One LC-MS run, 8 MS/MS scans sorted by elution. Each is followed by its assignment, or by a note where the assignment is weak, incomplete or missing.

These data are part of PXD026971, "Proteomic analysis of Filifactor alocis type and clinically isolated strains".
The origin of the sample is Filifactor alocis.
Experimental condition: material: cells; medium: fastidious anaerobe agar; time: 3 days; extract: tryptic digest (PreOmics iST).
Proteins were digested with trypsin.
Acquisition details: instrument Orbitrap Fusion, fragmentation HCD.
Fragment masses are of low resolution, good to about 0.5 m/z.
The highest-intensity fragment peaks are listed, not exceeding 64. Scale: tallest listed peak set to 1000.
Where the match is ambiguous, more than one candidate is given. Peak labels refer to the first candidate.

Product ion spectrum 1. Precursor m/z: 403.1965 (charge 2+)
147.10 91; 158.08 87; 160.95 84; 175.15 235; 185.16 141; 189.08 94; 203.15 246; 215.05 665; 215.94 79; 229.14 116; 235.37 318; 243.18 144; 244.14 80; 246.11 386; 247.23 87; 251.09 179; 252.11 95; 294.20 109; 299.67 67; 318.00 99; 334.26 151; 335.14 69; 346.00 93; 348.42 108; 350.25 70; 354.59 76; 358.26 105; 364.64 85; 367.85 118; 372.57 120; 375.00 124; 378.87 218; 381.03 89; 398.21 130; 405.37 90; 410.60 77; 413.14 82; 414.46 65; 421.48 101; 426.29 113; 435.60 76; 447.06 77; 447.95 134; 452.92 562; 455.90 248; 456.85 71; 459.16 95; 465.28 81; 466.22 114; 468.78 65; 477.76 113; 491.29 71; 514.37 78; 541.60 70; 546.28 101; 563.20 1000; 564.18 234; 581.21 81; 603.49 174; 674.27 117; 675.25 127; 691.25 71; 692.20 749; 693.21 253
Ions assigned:
m/z 175.15: y1
m/z 246.11: y2
m/z 375.00: y3
m/z 563.20: y5
m/z 692.20: y6
m/z 243.18: b2
m/z 158.08: y1-NH3
m/z 413.14: b4-H2O
m/z 215.05: a2
m/z 564.18: y5 M+1
m/z 693.21: y6 M+1
Top hit: IEGMEAR
Certainty: good, 95%
Theoretical neutral mass: 804.3800 Da
Mass error: -1.9 ppm
Protein match: Elongation factor G (fusA, D6GR12)
Position in protein: 628-634
Observed mass: 804.378 Da

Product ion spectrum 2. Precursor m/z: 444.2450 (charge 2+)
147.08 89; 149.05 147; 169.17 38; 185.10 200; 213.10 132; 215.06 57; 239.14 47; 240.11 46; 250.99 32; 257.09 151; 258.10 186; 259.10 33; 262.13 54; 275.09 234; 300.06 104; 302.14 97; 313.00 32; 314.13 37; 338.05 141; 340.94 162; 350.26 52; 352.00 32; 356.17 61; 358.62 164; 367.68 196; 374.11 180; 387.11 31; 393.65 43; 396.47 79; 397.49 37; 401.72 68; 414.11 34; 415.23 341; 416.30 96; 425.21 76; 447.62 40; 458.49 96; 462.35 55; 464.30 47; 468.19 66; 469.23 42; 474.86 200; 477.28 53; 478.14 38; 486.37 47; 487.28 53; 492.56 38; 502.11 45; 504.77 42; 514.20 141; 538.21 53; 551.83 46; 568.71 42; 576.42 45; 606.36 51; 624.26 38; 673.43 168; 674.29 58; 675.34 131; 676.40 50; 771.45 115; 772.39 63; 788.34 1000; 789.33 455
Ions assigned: -
Top hit: no peptide assigned
Observed mass: 886.475 Da

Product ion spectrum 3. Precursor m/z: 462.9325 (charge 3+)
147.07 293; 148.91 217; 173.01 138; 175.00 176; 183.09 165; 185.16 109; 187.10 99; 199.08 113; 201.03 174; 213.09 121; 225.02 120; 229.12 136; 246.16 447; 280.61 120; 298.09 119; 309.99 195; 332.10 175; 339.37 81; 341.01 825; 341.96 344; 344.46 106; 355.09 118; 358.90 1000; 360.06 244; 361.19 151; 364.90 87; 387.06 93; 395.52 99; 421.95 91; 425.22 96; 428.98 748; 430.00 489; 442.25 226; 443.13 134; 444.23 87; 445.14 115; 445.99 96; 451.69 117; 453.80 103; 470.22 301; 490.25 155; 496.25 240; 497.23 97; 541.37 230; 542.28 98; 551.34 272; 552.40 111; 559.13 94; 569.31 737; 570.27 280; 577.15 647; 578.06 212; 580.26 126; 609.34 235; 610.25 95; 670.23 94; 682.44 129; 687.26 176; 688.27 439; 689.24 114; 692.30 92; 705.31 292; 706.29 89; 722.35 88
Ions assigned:
m/z 147.07: y1
m/z 246.16: y2
m/z 361.19: y3
m/z 490.25: y4
m/z 577.15: y5
m/z 705.31: y6
m/z 470.22: b4
m/z 569.31: b5
m/z 682.44: b6
m/z 229.12: y2-NH3
m/z 551.34: b5-H2O
m/z 552.40: b5-H2O M+1
m/z 570.27: b5 M+1
m/z 578.06: y5 M+1
m/z 706.29: y6 M+1
Top hit: KLVEVLQSEDVK
Certainty: firm, 99%
Theoretical neutral mass: 1385.7766 Da
Mass error: -0.7 ppm
Protein match: Lipoprotein (HMPREF0389_01457, D6GTL9)
Position in protein: 259-270
Observed mass: 1385.776 Da

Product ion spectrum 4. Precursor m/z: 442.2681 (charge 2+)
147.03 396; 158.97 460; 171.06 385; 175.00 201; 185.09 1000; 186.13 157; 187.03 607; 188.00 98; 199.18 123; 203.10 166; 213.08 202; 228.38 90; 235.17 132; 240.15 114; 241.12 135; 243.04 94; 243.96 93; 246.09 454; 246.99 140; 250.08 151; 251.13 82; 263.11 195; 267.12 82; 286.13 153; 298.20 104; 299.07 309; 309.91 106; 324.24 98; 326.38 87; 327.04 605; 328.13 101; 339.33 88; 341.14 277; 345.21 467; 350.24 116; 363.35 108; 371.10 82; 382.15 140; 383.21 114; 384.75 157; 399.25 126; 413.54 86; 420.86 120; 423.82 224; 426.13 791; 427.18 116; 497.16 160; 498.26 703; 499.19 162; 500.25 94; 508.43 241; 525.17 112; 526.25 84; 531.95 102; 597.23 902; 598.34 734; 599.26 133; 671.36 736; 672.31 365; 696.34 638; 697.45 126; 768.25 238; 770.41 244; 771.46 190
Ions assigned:
m/z 147.03: y1
m/z 246.09: y2
m/z 345.21: y3
m/z 671.36: y5
m/z 770.41: y6
m/z 213.08: b2
m/z 185.09: a2
m/z 672.31: y5 M+1
Top hit: IVYYVVK
Certainty: good, 95%
Theoretical neutral mass: 882.5215 Da
Mass error: +0.2 ppm
Protein match: Cyclic-di-AMP phosphodiesterase (HMPREF0389_01693, E8RK94)
Position in protein: 143-149
Observed mass: 882.522 Da

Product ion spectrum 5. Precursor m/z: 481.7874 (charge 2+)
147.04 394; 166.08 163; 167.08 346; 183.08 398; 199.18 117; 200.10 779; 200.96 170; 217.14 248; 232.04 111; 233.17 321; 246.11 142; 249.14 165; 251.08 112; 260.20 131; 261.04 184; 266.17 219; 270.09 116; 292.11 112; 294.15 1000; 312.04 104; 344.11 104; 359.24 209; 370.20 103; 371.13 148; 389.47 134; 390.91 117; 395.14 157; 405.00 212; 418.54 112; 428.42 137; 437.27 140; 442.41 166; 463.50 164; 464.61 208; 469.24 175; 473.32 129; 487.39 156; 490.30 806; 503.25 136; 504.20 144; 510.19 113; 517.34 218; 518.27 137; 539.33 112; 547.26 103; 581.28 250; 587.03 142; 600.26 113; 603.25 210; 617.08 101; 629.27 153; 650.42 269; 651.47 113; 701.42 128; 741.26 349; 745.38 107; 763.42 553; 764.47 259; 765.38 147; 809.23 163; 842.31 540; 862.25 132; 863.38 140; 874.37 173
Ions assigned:
m/z 147.04: y1
m/z 246.11: y2
m/z 359.24: y3
m/z 487.39: y4
m/z 650.42: y5
m/z 763.42: y6
m/z 200.10: b2
m/z 183.08: b2-NH3
m/z 651.47: y5 M+1
m/z 764.47: y6 M+1
Top hit: AQIYQLVK
Certainty: firm, 98%
Theoretical neutral mass: 961.5597 Da
Mass error: +0.6 ppm
Protein match: 4Fe-4S binding domain protein (HMPREF0389_01130, D6GSP3)
Position in protein: 216-223
Observed mass: 961.560 Da

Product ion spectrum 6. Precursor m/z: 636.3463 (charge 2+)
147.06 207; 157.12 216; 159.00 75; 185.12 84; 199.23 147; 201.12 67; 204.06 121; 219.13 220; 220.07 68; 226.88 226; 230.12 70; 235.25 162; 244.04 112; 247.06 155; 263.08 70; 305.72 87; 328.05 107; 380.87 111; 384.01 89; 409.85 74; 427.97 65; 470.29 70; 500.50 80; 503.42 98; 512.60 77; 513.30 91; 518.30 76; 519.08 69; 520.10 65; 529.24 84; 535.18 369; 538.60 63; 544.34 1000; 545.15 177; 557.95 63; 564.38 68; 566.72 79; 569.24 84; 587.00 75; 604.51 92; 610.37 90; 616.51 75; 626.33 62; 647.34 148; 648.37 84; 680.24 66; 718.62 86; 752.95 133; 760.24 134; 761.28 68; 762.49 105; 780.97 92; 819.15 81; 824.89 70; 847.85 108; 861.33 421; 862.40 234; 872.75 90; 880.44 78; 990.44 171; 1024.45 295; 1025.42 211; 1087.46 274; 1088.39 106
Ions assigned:
m/z 147.06: y1
m/z 204.06: y2
m/z 518.30: y5
m/z 647.34: y6
m/z 760.24: y7
m/z 380.87: y7 2+
m/z 861.33: y8
m/z 990.44: y9
m/z 1087.46: y10
m/z 544.34: y10 2+
m/z 185.12: b2
m/z 535.18: y10-H2O 2+
m/z 157.12: a2
m/z 761.28: y7 M+1
m/z 862.40: y8 M+1
m/z 1088.39: y10 M+1
Top hit: ALPETLESNIGK
Certainty: firm, 98%
Theoretical neutral mass: 1270.6769 Da
Mass error: +0.9 ppm
Protein match: SSD domain-containing protein (HMPREF0389_01430, D6GTJ2)
Position in protein: 402-413
Observed mass: 1270.678 Da

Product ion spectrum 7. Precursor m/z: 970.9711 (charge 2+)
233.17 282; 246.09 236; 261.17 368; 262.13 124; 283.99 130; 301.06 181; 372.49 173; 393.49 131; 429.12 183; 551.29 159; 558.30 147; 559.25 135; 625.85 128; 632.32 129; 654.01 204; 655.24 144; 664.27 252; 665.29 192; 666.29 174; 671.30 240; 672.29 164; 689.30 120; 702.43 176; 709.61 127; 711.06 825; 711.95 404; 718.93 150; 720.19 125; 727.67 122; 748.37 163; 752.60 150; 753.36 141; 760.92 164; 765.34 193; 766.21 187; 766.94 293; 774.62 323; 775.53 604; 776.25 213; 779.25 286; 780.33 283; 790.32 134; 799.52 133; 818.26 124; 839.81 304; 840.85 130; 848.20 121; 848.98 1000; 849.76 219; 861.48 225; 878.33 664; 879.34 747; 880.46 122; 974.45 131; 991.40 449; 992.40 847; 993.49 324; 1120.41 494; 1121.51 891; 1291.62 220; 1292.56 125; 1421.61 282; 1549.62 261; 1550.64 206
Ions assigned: -
Top hit: none found
Observed mass: 1939.928 Da

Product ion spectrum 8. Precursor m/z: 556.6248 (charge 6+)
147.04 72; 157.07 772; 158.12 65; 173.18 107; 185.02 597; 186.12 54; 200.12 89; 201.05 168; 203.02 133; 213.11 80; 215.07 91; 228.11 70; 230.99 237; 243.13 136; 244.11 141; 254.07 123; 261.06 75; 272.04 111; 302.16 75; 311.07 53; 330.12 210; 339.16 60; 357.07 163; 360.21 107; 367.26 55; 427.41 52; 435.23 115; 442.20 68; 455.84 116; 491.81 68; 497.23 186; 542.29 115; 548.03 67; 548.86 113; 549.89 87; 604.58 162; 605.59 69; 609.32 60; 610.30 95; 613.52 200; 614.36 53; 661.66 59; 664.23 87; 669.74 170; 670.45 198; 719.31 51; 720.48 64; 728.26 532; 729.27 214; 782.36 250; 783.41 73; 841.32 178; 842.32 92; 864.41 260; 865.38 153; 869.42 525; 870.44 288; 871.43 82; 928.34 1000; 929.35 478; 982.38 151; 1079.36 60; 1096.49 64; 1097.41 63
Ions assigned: -
Top hit: unassigned
Observed mass: 3333.705 Da